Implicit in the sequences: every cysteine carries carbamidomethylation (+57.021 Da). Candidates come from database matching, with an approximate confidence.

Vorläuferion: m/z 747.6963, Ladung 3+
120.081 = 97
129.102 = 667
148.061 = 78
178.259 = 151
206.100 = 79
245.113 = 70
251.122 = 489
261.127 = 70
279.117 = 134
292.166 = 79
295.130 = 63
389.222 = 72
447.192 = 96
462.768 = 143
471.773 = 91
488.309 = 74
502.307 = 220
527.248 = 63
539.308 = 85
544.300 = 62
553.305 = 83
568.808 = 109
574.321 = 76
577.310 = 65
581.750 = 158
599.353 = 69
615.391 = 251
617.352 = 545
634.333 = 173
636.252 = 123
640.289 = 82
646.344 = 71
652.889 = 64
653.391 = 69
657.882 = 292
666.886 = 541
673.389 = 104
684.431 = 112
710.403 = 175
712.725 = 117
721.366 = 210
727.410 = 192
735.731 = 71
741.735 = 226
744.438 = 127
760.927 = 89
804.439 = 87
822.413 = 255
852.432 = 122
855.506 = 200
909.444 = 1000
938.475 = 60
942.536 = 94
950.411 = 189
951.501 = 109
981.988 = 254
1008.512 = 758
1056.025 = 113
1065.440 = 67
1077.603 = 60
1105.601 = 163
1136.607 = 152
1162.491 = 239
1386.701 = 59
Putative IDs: {"MFSSSAKIVKPN[Deamidated]GEKPDEFE": "99%"}
Mods: deamidation on N12
Formula: C99H153N23O34S
Monoisotopic mass: 2240.0671 Da
Explained intensity: 21%
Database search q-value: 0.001
Protein: Small ribosomal subunit protein eS7 (RPS7, P62081)
Species: Homo sapiens
Observed mass: 2240.067 Da
Marked peaks:
* 120.08 = immonium F
* 148.06 = y1
* 251.12 = a2
* 279.12 = b2
* 295.13 = y2
* 527.25 = int PN[Deamidated]GEK
* 581.75 = y10(2+)
* 636.25 = y5
* 646.34 = b12(2+)
* 852.43 = b8
* 938.48 = y17(2+)
* 950.41 = y8
* 951.50 = b9
* 981.99 = y18(2+)
* 1065.44 = y9
* 1162.49 = y10

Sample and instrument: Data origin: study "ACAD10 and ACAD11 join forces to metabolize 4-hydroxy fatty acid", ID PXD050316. The sample originates from Homo sapiens. Recorded for this sample: material: cell lysate affinity pull-down; extract: anti-HA pull-down. Protease for the digest: Glu-C. Spectra from Orbitrap Fusion Lumos, fragmentation method HCD.